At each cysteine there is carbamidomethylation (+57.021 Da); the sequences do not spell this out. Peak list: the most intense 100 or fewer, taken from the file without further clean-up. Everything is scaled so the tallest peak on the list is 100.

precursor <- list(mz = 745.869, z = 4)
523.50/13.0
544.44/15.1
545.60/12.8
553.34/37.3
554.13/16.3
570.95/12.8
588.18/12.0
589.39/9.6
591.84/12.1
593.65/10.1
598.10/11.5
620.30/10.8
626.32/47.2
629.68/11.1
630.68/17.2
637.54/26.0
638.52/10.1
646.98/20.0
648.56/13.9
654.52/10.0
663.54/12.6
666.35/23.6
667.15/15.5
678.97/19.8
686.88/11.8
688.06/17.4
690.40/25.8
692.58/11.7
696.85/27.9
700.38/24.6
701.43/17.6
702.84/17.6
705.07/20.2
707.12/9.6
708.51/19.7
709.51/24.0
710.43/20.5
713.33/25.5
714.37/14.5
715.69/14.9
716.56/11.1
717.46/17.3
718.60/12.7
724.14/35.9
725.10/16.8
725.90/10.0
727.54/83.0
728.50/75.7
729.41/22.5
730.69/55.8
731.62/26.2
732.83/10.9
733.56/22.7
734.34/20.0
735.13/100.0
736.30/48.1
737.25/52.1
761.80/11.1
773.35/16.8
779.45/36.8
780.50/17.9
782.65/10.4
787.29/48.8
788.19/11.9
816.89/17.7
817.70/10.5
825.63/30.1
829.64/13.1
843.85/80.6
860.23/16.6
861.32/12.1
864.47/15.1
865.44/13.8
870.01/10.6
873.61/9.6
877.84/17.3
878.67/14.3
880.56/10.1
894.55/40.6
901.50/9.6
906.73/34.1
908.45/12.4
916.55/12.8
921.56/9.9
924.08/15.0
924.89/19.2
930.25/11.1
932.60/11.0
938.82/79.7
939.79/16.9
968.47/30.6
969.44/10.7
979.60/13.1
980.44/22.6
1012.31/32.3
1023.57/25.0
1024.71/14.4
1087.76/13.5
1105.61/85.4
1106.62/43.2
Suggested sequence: TGTYRQ[+0.9840]LFHPEQLISGKEDAANNYAR 0.85
Calculated mass: 2979.4475 Da
Intensity explained: 36%
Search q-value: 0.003
Precursor neutral mass: 2979.447 Da
Order not fixed by the main ion series: T1-F8, P10-E11, S15-K17, A20-R26
Fragment assignments:
553.34 b9++
626.32 y17+++
705.07 y13++
708.51 y6+ or b6+
730.69 b12++
735.13 b19+++
779.45 y7+
780.50 y7+ isotope
787.29 b13++
825.63 y15++
843.85 b14++
894.55 y8+
938.82 y17++
968.47 b8+
969.44 b8+ isotope
979.60 b17++
1023.57 y9+
1024.71 y9+ isotope
1105.61 b9+
1106.62 b9+ isotope

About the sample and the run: The sample was obtained from Trypanosoma brucei. The sample: material: bloodstream-form cells, affinity-purified protein complexes; extract: tandem affinity purification eluate. For digestion, trypsin was used. MS/MS on LTQ Orbitrap, fragmentation by CID. Fragment m/z values are accurate only to about 0.5.